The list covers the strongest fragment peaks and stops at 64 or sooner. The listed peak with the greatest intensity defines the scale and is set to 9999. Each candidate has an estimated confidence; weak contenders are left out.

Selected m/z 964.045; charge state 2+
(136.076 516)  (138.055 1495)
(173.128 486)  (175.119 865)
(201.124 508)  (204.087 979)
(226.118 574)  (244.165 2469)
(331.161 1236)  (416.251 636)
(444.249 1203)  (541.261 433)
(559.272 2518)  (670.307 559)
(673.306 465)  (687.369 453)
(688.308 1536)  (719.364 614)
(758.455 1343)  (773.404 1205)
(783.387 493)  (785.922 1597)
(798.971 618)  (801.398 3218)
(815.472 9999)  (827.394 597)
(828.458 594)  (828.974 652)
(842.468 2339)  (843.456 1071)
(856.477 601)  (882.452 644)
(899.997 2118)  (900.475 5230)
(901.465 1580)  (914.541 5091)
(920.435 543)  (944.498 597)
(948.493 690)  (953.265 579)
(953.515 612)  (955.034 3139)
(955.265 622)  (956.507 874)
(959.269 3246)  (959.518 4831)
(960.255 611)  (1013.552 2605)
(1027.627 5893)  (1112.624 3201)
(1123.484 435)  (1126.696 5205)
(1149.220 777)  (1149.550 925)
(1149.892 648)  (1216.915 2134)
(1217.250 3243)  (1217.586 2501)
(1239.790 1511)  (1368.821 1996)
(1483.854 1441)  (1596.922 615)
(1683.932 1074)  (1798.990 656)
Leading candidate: KSDIDEIVLVGGSTRIPK [firm]
PTMs: none
Chemical formula: C84H147N23O28
Calculated monoisotopic mass: 1926.0786 Da
Explained intensity: 67%
Bonds covered: 13 of 17
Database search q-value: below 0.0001
Order not shown by the fragments: G12-R15, P17-K18
Annotated peaks:
y2: 244.165
b3: 331.161
a4: 416.251
b4: 444.249
b5-H2O: 541.261
b5: 559.272
b6-H2O: 670.307
b6: 688.308
y7: 758.455
a7: 773.404
b7-H2O: 783.387
b15 2+: 785.922
y15 2+: 798.971
b7: 801.398
y8: 815.472
b16 2+: 842.468
y16 2+: 856.477
b8-H2O: 882.452
y17 2+: 899.997
b8: 900.475
y9: 914.541
p-H2O 2+: 955.034
b9: 1013.552
y10: 1027.627
b10: 1112.624
y11: 1126.696
y12: 1239.790
y13: 1368.821
y14: 1483.854
y15: 1596.922
b16: 1683.932
y17: 1798.990

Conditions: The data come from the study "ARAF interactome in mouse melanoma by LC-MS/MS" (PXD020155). Species sampled: Mus musculus. Conditions of this sample: strain: NRAS-mutated mouse melanoma cells; material: cultured melanoma cells; medium: HAM F-12 with 10% fetal bovine serum; extract: anti-ARAF immunoprecipitation, on-bead tryptic digest. Protein cleavage by trypsin. The fragmentation method was HCD, and the measurements were made on Q Exactive HF-X.